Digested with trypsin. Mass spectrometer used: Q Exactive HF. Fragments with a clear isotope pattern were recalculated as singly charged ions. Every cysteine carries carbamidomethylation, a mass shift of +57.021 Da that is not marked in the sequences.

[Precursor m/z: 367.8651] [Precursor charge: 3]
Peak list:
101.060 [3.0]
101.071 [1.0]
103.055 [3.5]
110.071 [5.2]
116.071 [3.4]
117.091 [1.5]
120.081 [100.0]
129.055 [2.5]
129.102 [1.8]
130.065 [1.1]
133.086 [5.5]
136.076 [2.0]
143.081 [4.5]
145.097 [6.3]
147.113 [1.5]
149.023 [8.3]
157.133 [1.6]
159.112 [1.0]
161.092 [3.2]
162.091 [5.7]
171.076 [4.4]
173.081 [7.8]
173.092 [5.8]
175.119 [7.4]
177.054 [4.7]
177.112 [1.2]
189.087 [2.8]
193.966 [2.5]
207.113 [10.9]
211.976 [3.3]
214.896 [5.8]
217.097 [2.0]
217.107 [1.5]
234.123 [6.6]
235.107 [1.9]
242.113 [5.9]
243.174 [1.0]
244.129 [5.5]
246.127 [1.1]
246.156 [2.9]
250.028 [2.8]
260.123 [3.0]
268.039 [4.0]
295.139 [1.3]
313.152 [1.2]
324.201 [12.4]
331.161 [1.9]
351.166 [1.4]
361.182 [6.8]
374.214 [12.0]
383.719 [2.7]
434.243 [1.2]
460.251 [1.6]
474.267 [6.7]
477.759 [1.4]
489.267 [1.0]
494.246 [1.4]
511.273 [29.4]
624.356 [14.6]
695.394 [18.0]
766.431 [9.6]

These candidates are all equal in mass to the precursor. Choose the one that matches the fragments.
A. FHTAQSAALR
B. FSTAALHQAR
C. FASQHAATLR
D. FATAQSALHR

B: FSTAALHQAR. Matched fragment ions of the b and y series: 2 for A, 11 for B, 2 for C and 2 for D.

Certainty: 99%
Ion assignments: 101.071 (imm. Q), 110.071 (imm. H), 120.081 (imm. F), 143.081 (int(AA)), 145.097 (int(TA-CO)), 161.092 (int(ST-CO)), 171.076 (int(ST-H2O)), 173.092 (int(TA)), 175.119 (y1), 189.087 (int(ST)), 207.113 (a2), 217.097 (b2-H2O), 235.107 (b2), 242.113 (int(STA-H2O)), 244.129 (int(TAA)), 246.156 (y2), 260.123 (int(STA)), 331.161 (int(STAA)), 374.214 (y3), 383.719 (y7++), 434.243 (y8++), 477.759 (y9++), 494.246 (y4-NH3), 511.273 (y4), 624.356 (y5), 695.394 (y6), 766.431 (y7)